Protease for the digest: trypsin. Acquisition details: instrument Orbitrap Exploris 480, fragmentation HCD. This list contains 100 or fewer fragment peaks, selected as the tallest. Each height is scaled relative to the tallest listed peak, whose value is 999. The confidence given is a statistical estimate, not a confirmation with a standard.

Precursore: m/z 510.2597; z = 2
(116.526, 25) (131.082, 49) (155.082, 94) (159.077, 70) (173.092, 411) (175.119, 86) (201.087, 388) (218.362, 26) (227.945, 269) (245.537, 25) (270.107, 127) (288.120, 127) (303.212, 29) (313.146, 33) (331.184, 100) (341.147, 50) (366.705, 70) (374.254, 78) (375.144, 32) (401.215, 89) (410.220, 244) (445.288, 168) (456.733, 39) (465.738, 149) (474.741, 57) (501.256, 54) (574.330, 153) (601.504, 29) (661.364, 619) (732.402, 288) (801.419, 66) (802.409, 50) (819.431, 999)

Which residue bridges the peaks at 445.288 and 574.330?
The match is glutamate (E): gap 129.042, residue mass 129.043.

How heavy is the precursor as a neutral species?
It is 1018.505 Da, since (m/z − 1.00728) × 2 gives that value.

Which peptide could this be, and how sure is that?
AESASEAAKR
Confidence: confident

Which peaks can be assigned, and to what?
int SA-28 131.082
int SA 159.077
a2 173.092
y1 175.119
b2 201.087
b3-18 270.107
b3 288.120
y2 303.212
y6^2 331.184
b4-18 341.147
y7^2 366.705
y3 374.254
y8-18^2 401.215
y8^2 410.220
y4 445.288
y9-18^2 465.738
y9^2 474.741
precursor-18^2 501.256
y5 574.330
y6 661.364
y7 732.402
y8-18 801.419
y8-17 802.409
y8 819.431

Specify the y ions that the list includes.
y1, y2, y3, y4, y5, y6, y7, y8 and y9.

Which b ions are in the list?
b2 and b3.